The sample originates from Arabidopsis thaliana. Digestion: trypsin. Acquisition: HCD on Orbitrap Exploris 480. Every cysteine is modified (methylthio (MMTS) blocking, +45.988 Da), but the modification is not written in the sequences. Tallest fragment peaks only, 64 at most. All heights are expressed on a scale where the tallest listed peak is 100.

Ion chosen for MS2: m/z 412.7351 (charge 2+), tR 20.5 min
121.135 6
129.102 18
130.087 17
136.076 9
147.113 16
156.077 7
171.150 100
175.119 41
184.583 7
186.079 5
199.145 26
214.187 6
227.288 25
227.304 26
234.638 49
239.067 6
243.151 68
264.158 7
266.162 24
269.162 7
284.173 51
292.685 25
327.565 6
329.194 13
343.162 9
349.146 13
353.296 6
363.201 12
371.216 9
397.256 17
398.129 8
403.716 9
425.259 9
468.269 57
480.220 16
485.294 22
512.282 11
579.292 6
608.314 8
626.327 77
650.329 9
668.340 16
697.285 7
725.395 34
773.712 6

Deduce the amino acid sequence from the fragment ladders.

The precursor m/z of 412.7351 at charge 2+ translates to a neutral mass of 823.456 Da.

With water plus a proton (19.018) as the starting point, the y ladder from the C-terminus reads:
y1 147.113: +128.095 = K
y2 284.173: +137.060 = H
y3 397.256: +113.083 = L/I
y4 512.282: +115.026 = D
y5 626.327: +114.045 = N
y6 725.395: +99.068 = V
Mass difference, last y ion to MH+: 99.07 = V

Spectrum assigned to VVNDIHK (calc. 823.455 Da). Telling L from I takes more than these masses.

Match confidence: 99%
Peak assignments:
mz,ion
171.150,a2+
626.327,y5+
284.173,y2+
725.395,y6+
199.145,b2+
266.162,y2-H2O+
129.102,y1-H2O+
397.256,y3+
130.087,y1-NH3+
480.220,int. NDIH
147.113,y1+
363.201,y6++
512.282,y4+
343.162,int. NDI
608.314,y5-H2O+